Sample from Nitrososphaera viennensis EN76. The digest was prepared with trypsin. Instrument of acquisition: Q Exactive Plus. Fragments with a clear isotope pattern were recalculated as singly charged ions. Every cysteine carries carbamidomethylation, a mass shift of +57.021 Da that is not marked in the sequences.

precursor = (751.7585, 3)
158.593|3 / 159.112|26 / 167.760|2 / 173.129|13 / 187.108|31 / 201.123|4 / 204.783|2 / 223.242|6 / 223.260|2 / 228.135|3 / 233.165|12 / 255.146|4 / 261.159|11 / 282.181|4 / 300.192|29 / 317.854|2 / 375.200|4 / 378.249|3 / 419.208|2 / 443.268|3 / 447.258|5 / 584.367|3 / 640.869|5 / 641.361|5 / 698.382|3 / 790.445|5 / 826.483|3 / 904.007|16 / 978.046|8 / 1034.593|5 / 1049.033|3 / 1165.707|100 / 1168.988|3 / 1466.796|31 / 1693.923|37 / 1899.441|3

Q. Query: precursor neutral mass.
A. Neutral mass: 2252.254 Da; formula: (m/z − 1.00728) × 3.

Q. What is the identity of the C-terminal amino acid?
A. Arginine [R].

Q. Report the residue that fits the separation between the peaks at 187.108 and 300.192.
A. Between the peaks lies a gap of 113.084, matching leucine or isoleucine (L/I), for which the residue mass is 113.084.

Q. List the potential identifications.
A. SVLFLNLADDPAIERIITPR (prob. 0.99)

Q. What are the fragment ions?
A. 1165.707 y10, 1693.923 y15, 1466.796 y13, 187.108 b2, 300.192 b3, 159.112 a2, 904.007 y16++, 233.165 LF-CO internal, 261.159 LF internal, 640.869 y11++, 447.258 b4, 790.445 y14++, 282.181 b3-H2O, 375.200 FLN internal, 255.146 y2-NH3, 698.382 y12++, 378.249 y6++, 228.135 LN internal

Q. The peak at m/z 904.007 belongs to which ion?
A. m/z 904.007 is y16++: the last 16 residues (LNLADDPAIERIITPR), charge 2+.